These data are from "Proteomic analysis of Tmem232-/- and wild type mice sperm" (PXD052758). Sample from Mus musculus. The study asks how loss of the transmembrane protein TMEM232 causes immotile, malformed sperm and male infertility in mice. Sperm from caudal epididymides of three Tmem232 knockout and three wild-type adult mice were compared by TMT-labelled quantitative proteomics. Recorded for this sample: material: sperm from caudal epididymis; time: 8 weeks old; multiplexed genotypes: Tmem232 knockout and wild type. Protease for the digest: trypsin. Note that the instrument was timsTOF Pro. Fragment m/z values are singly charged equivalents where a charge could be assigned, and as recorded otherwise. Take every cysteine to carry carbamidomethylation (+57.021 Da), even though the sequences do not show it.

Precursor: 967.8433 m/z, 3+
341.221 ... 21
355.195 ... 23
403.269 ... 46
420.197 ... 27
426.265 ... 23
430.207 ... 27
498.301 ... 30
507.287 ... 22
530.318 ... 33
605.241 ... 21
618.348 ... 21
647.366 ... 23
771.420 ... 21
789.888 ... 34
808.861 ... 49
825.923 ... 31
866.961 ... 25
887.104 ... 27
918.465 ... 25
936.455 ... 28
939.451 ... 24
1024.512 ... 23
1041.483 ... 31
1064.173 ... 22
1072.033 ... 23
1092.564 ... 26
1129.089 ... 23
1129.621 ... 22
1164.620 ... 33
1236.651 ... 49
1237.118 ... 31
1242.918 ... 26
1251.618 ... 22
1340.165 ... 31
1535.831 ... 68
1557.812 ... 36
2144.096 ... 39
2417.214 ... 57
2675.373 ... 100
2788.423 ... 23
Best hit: IIGFGSALLEEVDPNPANFVGAGIIHTK with a sodium ion in place of a proton (+21.982 Da); the site is not settled, tentative
Measured neutral mass: 2900.508 Da
Annotation:
341.221 ... 21 "?"
355.195 ... 23 "?"
403.269 ... 46 "?"
420.197 ... 27 "?"
426.265 ... 23 "?"
430.207 ... 27 "internal PANF"
498.301 ... 30 "y4"
507.287 ... 22 "?"
530.318 ... 33 "?"
605.241 ... 21 "?"
618.348 ... 21 "?"
647.366 ... 23 "?"
771.420 ... 21 "?"
789.888 ... 34 "?"
808.861 ... 49 "?"
825.923 ... 31 "y16^2"
866.961 ... 25 "y17-17^2"
887.104 ... 27 "?"
918.465 ... 25 "?"
936.455 ... 28 "?"
939.451 ... 24 "?"
1024.512 ... 23 "?"
1041.483 ... 31 "?"
1064.173 ... 22 "?"
1072.033 ... 23 "y20^2"
1092.564 ... 26 "?"
1129.089 ... 23 "?"
1129.621 ... 22 "?"
1164.620 ... 33 "?"
1236.651 ... 49 "?"
1237.118 ... 31 "?"
1242.918 ... 26 "?"
1251.618 ... 22 "?"
1340.165 ... 31 "?"
1535.831 ... 68 "y15"
1557.812 ... 36 "?"
2144.096 ... 39 "?"
2417.214 ... 57 "?"
2675.373 ... 100 "y26"
2788.423 ... 23 "y27"